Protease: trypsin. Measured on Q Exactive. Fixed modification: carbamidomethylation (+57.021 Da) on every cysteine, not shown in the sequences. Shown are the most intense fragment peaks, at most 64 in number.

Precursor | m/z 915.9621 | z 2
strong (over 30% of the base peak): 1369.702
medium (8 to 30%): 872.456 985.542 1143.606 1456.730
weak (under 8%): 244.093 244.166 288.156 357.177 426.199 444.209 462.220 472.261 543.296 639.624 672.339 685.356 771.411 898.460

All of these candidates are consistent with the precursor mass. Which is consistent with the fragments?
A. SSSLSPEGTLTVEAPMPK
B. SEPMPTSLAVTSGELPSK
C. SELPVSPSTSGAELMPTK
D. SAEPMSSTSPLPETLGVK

Result: A, SSSLSPEGTLTVEAPMPK.

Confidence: 0.99
Interpreted peaks: y13 (1369.702); b15 (1456.730); y11 (1143.606); y8 (872.456); y9 (985.542); y4 (472.261); y6 (672.339); y5 (543.296); y13^2+ (685.356); y7 (771.411); y2 (244.166); b3-H2O (244.093); b4-H2O (357.177); b5 (462.220); int SSL (288.156); b5-H2O (444.209)